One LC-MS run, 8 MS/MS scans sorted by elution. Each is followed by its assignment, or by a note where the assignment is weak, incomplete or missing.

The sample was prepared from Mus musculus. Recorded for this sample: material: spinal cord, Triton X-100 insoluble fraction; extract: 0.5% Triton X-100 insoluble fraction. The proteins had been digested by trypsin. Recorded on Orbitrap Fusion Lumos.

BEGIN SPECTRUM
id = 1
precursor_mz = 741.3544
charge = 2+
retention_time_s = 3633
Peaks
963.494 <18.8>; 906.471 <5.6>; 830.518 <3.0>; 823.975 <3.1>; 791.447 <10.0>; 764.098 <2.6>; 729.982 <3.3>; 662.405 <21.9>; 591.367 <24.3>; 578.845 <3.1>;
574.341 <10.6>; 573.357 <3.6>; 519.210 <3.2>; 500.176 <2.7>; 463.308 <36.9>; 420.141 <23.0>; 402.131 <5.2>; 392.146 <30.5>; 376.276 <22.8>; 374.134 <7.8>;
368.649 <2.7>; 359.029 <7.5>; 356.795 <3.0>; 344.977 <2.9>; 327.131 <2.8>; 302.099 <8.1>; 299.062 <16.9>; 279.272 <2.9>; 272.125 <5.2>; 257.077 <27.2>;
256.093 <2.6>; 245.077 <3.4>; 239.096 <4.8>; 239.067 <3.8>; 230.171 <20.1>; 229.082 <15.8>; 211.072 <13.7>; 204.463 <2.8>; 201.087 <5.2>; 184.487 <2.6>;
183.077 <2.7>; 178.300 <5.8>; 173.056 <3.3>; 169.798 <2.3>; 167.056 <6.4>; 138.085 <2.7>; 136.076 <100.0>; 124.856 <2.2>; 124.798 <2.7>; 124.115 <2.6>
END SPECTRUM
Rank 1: none found

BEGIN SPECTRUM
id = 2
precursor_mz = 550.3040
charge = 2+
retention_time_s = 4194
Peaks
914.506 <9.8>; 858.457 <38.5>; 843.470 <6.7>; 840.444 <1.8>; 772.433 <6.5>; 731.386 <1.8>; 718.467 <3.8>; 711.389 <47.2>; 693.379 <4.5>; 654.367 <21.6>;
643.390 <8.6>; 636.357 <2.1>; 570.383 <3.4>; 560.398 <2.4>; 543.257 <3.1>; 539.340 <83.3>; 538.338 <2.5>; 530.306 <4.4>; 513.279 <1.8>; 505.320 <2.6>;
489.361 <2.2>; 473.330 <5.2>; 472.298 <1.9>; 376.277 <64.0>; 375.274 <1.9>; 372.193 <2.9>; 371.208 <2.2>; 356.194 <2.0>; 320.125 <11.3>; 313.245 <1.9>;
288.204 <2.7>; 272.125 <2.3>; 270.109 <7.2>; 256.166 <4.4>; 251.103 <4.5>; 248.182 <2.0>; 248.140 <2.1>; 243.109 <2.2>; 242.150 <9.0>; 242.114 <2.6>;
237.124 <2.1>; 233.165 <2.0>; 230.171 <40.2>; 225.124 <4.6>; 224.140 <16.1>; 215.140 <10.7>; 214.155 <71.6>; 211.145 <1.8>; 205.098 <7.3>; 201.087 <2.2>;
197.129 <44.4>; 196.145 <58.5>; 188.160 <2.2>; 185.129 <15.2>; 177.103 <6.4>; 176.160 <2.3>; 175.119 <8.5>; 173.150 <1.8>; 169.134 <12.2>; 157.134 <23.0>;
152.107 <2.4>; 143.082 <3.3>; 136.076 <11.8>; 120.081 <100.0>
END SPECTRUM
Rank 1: no peptide assigned

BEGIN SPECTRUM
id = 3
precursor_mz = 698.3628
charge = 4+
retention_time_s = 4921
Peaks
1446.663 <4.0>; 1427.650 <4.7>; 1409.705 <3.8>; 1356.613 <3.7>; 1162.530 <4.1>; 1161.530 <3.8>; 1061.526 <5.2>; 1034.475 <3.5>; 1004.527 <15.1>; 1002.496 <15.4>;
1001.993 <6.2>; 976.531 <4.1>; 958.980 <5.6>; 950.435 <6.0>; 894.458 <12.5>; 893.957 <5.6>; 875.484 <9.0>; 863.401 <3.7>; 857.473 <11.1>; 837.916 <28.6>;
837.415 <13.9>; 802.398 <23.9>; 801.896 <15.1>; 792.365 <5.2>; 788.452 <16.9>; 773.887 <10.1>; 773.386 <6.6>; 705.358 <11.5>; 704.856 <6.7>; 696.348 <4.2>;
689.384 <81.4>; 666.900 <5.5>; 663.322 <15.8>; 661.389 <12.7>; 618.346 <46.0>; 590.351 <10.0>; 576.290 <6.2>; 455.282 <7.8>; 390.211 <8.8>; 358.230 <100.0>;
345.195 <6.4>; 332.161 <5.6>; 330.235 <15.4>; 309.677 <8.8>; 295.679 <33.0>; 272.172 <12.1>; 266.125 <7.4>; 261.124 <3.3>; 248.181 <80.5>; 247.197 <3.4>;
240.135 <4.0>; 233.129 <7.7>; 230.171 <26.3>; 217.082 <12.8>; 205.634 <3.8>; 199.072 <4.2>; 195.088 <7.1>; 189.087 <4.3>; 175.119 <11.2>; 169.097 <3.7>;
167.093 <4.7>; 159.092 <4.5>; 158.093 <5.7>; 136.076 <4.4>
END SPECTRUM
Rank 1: no confident match

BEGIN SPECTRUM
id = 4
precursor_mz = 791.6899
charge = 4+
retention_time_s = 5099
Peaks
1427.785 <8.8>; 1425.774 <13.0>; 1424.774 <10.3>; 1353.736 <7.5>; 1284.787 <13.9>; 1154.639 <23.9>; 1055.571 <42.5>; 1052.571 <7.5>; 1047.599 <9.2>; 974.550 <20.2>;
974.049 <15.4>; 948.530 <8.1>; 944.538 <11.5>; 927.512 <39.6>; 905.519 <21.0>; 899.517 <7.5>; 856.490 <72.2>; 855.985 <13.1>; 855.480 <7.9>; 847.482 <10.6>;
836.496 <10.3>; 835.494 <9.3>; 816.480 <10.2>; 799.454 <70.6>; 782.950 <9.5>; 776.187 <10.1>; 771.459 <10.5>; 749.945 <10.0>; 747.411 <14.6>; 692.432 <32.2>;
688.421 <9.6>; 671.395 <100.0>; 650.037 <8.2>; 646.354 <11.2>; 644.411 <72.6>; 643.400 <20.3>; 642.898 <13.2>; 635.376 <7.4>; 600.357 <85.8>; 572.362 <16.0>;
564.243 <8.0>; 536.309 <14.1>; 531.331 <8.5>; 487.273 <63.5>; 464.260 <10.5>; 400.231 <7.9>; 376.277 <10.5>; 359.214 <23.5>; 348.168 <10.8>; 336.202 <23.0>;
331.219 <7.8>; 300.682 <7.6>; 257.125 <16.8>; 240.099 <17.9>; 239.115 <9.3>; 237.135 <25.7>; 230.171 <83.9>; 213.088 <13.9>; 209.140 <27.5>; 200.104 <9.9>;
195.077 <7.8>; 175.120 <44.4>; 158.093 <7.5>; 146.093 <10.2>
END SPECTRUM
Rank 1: unassigned
A peptide near this m/z would explain some peaks: [TMT6plex]-EQLAQQQVHVEM[Oxidation]DVAK[TMT6plex]PDLTAALR, 4+, precursor 791.94. Ions: y1 175.12, b2 487.27, b3 600.36, y6 644.41, b4 671.40, b5 799.45, y8 856.49, b6 927.51, b7 1055.57, b8 1154.64, y10 1284.79

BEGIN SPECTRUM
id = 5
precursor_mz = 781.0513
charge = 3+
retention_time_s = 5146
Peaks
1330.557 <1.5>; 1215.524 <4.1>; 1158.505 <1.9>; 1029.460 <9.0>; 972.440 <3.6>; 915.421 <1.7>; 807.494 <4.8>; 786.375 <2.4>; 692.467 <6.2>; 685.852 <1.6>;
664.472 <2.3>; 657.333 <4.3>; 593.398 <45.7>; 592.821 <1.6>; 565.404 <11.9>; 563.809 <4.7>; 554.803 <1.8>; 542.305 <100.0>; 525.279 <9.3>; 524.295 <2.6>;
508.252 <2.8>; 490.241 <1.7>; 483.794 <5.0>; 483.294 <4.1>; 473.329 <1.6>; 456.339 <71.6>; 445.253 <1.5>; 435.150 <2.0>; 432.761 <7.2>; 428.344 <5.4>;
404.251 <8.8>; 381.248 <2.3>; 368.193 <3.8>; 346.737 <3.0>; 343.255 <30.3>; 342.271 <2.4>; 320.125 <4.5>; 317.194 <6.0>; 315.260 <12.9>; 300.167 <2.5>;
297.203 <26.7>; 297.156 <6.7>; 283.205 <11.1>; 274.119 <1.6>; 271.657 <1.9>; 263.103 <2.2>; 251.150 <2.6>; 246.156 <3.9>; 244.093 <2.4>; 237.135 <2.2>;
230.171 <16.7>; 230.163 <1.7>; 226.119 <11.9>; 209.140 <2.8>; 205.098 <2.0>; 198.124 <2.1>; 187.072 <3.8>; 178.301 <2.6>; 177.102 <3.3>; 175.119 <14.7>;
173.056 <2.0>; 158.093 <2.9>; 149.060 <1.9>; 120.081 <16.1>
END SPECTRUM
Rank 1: unknown

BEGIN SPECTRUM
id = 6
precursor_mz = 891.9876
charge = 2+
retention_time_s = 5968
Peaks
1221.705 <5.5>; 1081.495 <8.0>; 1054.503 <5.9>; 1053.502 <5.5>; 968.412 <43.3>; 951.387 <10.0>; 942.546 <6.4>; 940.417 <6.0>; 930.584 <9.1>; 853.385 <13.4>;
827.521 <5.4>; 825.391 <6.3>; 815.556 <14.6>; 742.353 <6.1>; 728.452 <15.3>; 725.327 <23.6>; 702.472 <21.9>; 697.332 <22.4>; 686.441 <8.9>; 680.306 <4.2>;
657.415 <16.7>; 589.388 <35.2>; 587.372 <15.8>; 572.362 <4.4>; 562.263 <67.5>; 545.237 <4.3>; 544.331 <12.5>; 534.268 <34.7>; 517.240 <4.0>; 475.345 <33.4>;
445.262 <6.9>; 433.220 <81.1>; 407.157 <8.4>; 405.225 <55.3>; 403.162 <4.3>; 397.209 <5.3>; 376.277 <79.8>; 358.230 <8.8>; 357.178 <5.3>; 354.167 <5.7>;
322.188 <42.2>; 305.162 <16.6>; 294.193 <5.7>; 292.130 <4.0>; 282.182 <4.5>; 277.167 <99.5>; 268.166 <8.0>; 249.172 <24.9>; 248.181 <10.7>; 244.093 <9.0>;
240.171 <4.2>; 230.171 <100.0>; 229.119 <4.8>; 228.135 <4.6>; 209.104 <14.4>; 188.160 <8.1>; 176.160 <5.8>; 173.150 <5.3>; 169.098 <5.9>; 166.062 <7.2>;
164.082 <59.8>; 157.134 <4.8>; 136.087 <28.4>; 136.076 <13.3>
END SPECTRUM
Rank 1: not identified

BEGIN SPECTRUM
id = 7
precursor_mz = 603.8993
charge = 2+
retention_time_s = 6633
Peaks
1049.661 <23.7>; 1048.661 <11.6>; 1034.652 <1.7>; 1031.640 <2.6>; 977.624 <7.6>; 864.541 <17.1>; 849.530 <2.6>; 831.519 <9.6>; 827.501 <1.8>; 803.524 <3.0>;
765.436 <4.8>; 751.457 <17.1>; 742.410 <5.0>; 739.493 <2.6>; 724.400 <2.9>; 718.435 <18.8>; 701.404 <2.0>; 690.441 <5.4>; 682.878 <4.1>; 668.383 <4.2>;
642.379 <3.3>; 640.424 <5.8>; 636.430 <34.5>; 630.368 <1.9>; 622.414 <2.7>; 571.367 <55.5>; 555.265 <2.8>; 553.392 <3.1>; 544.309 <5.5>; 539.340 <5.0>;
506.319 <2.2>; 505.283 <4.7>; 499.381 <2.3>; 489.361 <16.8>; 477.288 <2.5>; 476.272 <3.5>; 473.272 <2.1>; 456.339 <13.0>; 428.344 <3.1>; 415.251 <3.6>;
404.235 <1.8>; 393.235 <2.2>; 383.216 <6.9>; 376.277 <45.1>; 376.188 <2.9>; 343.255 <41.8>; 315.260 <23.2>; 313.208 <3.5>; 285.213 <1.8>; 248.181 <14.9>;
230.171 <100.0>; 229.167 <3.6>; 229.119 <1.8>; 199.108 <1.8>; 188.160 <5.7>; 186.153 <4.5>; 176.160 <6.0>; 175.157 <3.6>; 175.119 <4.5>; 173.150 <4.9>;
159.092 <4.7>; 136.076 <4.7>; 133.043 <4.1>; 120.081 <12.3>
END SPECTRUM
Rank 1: unidentified

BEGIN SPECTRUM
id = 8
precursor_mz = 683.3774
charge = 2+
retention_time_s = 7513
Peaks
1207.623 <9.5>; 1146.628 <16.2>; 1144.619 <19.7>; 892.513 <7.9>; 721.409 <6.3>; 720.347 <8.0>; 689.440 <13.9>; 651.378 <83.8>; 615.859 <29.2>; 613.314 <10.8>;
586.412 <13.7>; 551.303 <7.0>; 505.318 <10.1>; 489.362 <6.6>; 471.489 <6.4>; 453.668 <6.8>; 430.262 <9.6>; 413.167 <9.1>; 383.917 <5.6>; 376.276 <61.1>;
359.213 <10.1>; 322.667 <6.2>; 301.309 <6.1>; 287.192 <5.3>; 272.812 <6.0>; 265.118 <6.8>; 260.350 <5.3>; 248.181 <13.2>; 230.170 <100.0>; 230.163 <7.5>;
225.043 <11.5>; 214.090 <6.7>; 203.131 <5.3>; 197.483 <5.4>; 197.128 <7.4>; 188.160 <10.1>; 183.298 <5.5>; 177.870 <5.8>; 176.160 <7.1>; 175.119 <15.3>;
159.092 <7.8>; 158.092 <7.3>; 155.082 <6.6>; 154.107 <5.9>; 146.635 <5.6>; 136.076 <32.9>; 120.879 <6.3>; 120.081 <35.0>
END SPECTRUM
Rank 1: no confident match